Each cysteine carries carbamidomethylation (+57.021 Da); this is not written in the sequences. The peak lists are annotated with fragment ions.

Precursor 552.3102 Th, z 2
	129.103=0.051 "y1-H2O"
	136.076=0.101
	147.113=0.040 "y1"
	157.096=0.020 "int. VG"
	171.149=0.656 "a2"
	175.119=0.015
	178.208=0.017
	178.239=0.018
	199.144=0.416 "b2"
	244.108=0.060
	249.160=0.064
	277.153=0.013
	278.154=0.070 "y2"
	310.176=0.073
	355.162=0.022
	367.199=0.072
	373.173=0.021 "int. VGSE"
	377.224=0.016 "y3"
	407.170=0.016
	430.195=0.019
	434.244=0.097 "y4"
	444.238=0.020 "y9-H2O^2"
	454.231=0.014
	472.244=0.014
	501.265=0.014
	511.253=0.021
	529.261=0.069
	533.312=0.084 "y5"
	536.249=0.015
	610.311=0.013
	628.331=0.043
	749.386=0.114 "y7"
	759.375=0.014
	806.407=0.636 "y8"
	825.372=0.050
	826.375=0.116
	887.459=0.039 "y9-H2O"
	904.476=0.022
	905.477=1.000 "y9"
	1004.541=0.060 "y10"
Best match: VVVGSEVGVMK, high, 99%
Mods: none
Backbone bonds with an ion: 9 of 10
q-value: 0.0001
Taxon: Trichoplusia ni

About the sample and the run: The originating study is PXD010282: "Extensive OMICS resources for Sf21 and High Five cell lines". Species in the dataset: Spodoptera frugiperda and Trichoplusia ni. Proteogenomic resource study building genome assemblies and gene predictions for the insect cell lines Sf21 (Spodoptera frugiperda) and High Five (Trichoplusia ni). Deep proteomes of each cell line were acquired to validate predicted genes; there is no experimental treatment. Conditions of this sample: strain: High Five; material: cells; extract: tryptic peptides, high pH reversed-phase prefractionated; method: MaxQuant Andromeda peak list, HCD FTMS. The sample was digested using trypsin. The software merged each recognised isotope cluster into one peak at charge 1.